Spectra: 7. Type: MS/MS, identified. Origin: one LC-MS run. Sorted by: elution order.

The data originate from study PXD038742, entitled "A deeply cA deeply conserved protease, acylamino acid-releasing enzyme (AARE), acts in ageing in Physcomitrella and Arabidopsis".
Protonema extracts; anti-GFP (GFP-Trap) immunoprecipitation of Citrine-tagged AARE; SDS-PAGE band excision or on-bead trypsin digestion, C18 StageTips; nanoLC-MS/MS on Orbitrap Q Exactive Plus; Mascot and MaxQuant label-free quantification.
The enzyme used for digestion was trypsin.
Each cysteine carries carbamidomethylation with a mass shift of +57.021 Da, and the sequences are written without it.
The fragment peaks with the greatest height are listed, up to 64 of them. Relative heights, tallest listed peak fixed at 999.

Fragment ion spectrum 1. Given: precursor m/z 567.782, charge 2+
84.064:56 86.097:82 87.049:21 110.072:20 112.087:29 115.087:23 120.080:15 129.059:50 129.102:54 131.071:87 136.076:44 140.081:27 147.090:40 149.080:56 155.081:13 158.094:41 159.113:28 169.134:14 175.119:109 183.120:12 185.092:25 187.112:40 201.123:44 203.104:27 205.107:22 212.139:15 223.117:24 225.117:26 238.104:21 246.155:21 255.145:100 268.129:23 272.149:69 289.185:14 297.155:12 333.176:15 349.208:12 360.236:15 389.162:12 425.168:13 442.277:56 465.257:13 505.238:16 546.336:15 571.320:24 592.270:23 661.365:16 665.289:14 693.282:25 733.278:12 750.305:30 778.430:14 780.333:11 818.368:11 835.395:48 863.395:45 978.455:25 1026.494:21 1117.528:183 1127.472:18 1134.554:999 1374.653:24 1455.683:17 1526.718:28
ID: RDYEEGLPR (confidence 0.99)
Identified fragments: 86.097: immonium L/I; 112.087: immonium R-17; 136.076: immonium Y; 158.094: y1-17; 175.119: y1; 255.145: y2-17; 442.277: y4; 571.320: y5; 665.289: a5; 693.282: b5; 733.278: b6-17; 750.305: b6; 835.395: a7; 863.395: b7; 978.455: y8; 1134.554: precursor

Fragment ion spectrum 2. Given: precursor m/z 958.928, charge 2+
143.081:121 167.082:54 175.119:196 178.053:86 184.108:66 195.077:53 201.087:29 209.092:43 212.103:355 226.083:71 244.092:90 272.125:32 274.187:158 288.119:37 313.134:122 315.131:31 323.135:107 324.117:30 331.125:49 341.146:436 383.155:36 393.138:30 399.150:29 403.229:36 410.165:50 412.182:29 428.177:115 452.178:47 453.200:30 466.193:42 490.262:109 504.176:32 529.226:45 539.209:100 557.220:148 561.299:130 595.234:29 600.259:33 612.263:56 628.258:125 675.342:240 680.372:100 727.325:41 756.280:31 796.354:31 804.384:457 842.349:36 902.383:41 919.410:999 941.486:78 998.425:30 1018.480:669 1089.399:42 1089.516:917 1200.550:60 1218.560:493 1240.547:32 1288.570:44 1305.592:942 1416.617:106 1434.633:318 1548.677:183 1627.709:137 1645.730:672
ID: AAEPNESEAVDENASEVR (confidence 0.99)
Identified fragments: 143.081: b2; 175.119: y1; 184.108: int PN-28; 201.087: int AE; 212.103: int PN; 226.083: int NE-18; 244.092: int NE; 272.125: b3; 274.187: y2; 288.119: int SEA; 315.131: int ENA; 323.135: int EPN-18; 331.125: int NES; 341.146: int EPN; 403.229: y3; 412.182: int AEPN; 428.177: int PNES; 466.193: b5-17; 490.262: y4; 557.220: int PNESE; 561.299: y5; 595.234: b6-17; 612.263: b6; 628.258: int PNESEA; 675.342: y6; 804.384: y7; 902.383: y8-17; 919.410: y8; 1018.480: y9; 1089.516: y10; 1200.550: y11-18; 1218.560: y11; 1288.570: y12-17; 1305.592: y12; 1416.617: y13-18; 1434.633: y13; 1548.677: y14; 1627.709: y15-18; 1645.730: y15

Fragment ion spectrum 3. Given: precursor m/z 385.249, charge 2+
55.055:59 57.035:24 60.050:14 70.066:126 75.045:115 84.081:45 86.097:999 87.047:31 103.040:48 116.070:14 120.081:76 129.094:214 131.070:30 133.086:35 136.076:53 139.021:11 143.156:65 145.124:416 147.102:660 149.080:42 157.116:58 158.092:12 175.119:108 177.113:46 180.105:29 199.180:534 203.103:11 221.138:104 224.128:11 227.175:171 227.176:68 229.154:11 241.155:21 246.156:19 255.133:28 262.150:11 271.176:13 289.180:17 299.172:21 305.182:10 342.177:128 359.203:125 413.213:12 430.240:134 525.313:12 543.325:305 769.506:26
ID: IIIAPSR (confidence 0.99)
Identified fragments: 70.066: immonium P; 86.097: immonium L/I; 158.092: y1-17; 175.119: y1; 199.180: a2; 227.175: b2; 262.150: y2; 342.177: y3-17; 359.203: y3; 413.213: y4-17; 430.240: y4; 525.313: y5-18; 543.325: y5

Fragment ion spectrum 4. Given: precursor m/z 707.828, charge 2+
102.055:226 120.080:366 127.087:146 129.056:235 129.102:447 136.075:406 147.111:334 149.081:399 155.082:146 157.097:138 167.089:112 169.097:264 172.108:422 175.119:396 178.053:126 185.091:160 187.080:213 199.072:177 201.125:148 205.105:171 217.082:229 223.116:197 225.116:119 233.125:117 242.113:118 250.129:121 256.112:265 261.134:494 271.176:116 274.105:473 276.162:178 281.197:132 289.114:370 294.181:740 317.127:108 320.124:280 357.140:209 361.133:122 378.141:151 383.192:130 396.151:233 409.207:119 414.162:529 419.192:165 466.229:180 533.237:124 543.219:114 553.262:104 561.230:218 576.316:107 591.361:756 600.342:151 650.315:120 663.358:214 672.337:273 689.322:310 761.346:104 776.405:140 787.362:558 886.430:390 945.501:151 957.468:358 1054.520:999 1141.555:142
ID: SGESPAVDSYQFK (confidence 0.99)
Identified fragments: 102.055: immonium E; 120.080: immonium F; 129.102: y1-18; 136.075: immonium Y; 147.111: y1; 274.105: b3; 294.181: y2; 361.133: b4; 383.192: int PAVD; 672.337: y5; 787.362: y6; 886.430: y7; 957.468: y8; 1054.520: y9; 1141.555: y10

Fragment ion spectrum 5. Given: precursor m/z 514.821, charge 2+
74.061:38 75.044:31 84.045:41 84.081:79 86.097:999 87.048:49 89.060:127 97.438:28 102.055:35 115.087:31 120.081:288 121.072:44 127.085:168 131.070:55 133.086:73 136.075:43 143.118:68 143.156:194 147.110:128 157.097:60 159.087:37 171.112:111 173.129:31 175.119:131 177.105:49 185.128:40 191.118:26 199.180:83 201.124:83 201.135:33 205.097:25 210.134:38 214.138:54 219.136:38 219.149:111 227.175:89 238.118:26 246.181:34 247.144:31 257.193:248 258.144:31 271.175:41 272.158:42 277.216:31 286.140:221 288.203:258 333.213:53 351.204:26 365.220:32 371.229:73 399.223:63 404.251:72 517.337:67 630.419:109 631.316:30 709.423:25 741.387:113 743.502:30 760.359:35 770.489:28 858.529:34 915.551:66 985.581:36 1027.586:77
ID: IGDIIIASVK (confidence 0.99)
Identified fragments: 84.081: immonium K-17; 86.097: immonium L/I; 143.118: a2; 171.112: b2; 246.181: y2; 258.144: a3; 286.140: b3; 333.213: y3; 371.229: a4; 399.223: b4; 404.251: y4; 517.337: y5; 630.419: y6; 743.502: y7; 858.529: y8; 915.551: y9

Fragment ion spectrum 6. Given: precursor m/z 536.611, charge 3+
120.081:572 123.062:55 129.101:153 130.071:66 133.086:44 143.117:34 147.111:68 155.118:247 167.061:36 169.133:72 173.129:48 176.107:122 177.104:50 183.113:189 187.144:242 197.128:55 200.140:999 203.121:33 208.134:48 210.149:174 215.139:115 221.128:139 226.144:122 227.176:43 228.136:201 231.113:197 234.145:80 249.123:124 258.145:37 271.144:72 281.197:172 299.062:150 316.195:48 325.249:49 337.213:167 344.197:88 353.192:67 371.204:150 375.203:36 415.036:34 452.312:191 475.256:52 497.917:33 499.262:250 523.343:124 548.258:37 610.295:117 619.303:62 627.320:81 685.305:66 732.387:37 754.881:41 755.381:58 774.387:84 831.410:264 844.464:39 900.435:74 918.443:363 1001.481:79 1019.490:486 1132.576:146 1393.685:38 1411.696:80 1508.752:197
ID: NIFTLTSGFQGAHSK (confidence 0.99)
Identified fragments: 120.081: immonium F; 129.101: y1-18; 147.111: y1; 187.144: int TL-28; 197.128: int TL-18; 200.140: a2; 215.139: int TL; 221.128: int FT-28; 228.136: b2; 231.113: int FT-18; 234.145: y2; 249.123: int FT; 353.192: y3-18; 371.204: y3; 375.203: b3; 499.262: y5; 610.295: y6-17; 627.320: y6; 774.387: y7; 831.410: y8; 900.435: y9-18; 918.443: y9; 1001.481: y10-18; 1019.490: y10; 1132.576: y11

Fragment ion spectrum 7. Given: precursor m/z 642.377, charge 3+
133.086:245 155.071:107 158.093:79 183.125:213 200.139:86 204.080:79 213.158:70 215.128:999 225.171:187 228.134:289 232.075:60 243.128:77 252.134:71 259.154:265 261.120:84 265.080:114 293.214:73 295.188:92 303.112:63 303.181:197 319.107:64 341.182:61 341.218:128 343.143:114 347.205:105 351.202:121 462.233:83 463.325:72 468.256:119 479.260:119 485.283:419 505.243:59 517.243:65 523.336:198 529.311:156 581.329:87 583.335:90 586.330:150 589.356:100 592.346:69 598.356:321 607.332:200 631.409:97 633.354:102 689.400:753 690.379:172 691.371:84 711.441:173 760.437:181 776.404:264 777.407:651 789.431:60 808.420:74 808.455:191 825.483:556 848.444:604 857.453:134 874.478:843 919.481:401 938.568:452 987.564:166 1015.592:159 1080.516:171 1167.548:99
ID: KEVQLINIINAPLQGFK (confidence 0.99)
Identified fragments: 341.218: int VQL; 351.202: y3; 462.233: y4-17; 479.260: y4; 581.329: b5-17; 592.346: y5; 598.356: b5; 689.400: y6; 711.441: b6; 760.437: y7; 808.455: b7-17; 825.483: b7; 857.453: y8-17; 874.478: y8; 938.568: b8; 987.564: y9